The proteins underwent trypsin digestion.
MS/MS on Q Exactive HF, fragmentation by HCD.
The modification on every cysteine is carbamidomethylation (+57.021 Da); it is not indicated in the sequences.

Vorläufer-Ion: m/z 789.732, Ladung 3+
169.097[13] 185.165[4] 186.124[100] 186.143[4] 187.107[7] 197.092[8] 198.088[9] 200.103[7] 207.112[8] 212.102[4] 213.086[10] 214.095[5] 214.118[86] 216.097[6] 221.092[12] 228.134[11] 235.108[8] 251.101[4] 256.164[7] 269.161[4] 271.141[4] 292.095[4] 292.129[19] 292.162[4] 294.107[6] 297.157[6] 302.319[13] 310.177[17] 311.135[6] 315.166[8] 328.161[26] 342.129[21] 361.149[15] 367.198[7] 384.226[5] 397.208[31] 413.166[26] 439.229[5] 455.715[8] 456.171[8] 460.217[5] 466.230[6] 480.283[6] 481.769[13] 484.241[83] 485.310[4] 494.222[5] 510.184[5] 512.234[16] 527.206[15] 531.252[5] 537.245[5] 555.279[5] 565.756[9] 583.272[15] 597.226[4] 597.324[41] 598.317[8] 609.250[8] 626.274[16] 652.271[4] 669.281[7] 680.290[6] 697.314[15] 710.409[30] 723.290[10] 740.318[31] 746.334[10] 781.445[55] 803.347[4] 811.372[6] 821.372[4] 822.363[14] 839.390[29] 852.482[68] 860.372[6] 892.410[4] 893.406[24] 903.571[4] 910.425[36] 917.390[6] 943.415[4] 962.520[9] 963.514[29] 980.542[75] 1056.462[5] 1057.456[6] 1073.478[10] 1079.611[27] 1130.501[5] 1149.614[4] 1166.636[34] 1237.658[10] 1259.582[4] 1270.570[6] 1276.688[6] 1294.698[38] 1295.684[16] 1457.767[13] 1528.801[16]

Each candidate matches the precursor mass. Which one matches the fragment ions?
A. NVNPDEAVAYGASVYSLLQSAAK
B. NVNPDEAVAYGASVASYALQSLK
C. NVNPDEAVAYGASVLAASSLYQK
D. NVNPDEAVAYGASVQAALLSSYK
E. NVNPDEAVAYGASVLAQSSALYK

Option D.

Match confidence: near certain, 99%
Peak identities: 169.097 int(SV-H2O), 186.124 a2+, 187.107 int(SV), 197.092 b2-NH3+, 198.088 int(GAS-H2O), 200.103 int(QA), 207.112 int(AY-CO), 212.102 int(NP), 213.086 int(PD), 214.118 b2+, 216.097 int(GAS), 221.092 int(YG), 228.134 int(VQ), 235.108 int(AY), 251.101 int(SY), 256.164 int(AAL), 271.141 int(QAA), 292.129 int(AYG), 297.157 int(SVQ-H2O), 310.177 y2+, 311.135 b3-NH3+, 315.166 int(SVQ), 328.161 b3+, 342.129 int(PDE), 384.226 int(QAAL), 397.208 y3+, 413.166 int(PDEA), 456.171 int(NPDE), 466.230 y4-H2O+, 481.769 y9-H2O++, 484.241 y4+, 512.234 int(PDEAV), 583.272 int(PDEAVA), 597.324 y5+, 669.281 b6+, 710.409 y6+, 723.290 b7-NH3+, 740.318 b7+, 781.445 y7+, 821.372 b8-H2O+, 822.363 b8-NH3+, 839.390 b8+, 852.482 y8+, 892.410 b9-H2O+, 893.406 b9-NH3+, 910.425 b9+, 962.520 y9-H2O+, 963.514 y9-NH3+, 980.542 y9+, 1056.462 b10-NH3+, 1057.456 b10-NH3+ M+1, 1073.478 b10+, 1079.611 y10+, 1130.501 b11+, 1149.614 y11-NH3+, 1166.636 y11+, 1270.570 b13-H2O+, 1276.688 y13-H2O+, 1294.698 y13+, 1457.767 y14+, 1528.801 y15+